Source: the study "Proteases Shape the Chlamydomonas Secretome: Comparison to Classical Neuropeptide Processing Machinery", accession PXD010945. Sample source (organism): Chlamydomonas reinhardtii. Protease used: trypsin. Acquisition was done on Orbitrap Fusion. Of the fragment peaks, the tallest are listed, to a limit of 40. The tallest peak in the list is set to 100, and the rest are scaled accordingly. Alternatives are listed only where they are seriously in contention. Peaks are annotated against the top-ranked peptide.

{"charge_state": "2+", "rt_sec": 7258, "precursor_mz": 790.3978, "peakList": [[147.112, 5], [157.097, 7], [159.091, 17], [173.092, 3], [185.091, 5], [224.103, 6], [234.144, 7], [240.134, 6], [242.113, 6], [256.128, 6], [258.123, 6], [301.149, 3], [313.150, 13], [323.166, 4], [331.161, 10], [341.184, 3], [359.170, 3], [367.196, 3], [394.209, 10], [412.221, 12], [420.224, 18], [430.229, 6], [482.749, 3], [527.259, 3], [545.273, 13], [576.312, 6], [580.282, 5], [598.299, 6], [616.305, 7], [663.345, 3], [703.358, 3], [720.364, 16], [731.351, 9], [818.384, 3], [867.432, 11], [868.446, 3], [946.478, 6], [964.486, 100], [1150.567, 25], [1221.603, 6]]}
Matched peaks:
mz,ion
147.112,y1
157.097,b2
159.091,W immonium
173.092,TA internal
234.144,y2
240.134,b3-H2O
258.123,AW internal
301.149,GSGV internal
331.161,GTTA internal
341.184,b4-H2O
359.170,TAW internal
412.221,b5-H2O
420.224,y3
430.229,b5
482.749,y9^2+
545.273,PFGSGV internal
576.312,y5
598.299,b6-H2O
616.305,b6
663.345,y6
720.364,y7
867.432,y8
946.478,y9-H2O
964.486,y9
1150.567,y10
1221.603,y11
Candidates, best first: {"VGTTAWPFGSGVWSK": "almost certain"}
Theoretical neutral mass: 1578.7831 Da; Explained intensity: 80%; From protein: threonine synthase (CHLRE_10g451900v5, A8HZZ1); Measured neutral mass: 1578.781 Da; Residues whose order the peaks leave open: V1-G2, G11-V12